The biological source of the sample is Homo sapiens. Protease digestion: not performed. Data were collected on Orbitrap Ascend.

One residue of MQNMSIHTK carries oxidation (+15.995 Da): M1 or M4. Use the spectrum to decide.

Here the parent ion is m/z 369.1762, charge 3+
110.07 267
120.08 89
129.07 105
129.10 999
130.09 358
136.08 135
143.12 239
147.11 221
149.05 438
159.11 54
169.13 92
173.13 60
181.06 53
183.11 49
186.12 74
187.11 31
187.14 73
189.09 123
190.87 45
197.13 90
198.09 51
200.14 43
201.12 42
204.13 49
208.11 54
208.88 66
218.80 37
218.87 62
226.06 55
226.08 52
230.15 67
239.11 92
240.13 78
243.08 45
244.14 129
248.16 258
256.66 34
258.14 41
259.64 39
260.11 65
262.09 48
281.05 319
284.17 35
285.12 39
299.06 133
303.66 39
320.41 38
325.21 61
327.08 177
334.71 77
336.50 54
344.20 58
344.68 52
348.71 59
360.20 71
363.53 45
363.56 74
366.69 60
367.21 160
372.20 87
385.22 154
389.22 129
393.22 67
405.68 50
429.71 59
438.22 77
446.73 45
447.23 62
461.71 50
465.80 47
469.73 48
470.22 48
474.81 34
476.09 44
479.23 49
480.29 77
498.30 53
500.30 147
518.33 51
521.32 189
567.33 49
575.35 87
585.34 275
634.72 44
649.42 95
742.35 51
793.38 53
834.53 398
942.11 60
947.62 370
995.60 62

M4 accounts for b2 at 260.11 and y6(2+) at 366.69, which M1 cannot do. The modification is assigned to M4: MQNM[Oxidation]SIHTK.

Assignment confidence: 0.99
Fragment annotation: 147.11 is y1, 248.16 is y2, 385.22 is y3, 498.30 is y4, 585.34 is y5, 366.69 is y6(2+), 260.11 is b2, 129.10 is y1-18, 130.09 is y1-17, 230.15 is y2-18, 367.21 is y3-18, 480.29 is y4-18, 567.33 is y5-18, 284.17 is y5-18(2+), 479.23 is y8-17(2+), 243.08 is b2-17, 110.07 is H immonium